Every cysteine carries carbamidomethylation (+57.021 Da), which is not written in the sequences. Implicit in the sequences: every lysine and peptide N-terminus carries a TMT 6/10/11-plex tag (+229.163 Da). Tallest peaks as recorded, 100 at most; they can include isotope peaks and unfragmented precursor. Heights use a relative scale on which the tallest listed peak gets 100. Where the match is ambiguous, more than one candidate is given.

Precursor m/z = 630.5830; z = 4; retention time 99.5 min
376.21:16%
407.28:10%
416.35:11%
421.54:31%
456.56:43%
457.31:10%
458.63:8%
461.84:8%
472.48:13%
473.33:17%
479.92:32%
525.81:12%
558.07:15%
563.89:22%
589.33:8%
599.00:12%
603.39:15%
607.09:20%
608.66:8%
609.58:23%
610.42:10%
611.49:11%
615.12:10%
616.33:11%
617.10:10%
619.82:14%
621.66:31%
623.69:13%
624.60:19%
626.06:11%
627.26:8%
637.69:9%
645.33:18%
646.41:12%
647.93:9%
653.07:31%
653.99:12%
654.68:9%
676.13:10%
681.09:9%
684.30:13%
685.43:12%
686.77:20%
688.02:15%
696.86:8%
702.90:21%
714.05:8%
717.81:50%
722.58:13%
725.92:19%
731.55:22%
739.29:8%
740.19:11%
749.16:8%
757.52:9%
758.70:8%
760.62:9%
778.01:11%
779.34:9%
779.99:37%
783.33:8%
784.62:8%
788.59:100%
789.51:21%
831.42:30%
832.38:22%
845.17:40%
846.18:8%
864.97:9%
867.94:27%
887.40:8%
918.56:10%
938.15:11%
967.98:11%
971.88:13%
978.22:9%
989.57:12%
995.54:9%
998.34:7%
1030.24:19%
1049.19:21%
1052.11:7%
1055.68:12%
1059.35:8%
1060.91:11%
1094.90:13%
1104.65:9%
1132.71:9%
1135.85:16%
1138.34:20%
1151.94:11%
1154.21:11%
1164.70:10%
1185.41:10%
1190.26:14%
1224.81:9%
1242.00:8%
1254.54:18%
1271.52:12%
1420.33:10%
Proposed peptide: AQESWLNSNLQHVVVIHCR - 0.98
Calculated mass: 2518.3066 Da
Mass error: -1.5 ppm
Measured neutral mass: 2518.303 Da
Order taken from the database: A1-S4, N9-L10, Q11-V13, I16-R19
Annotation: 621.66 -> b9-H2O++; 645.33 -> b4; 684.30 -> y5; 686.77 -> b10++; 688.02 -> y11++; 731.55 -> y12++; 783.33 -> y6; 788.59 -> y13++; 831.42 -> b5; 845.17 -> y14++; 918.56 -> b14++; 938.15 -> y15++; 967.98 -> b15++

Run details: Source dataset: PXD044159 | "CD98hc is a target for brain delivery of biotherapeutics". Taxonomy: Homo sapiens. The peptides come from proteins digested with trypsin. Instrument = Orbitrap Fusion; fragmentation = CID. The fragment scans are low resolution (about ±0.5 m/z).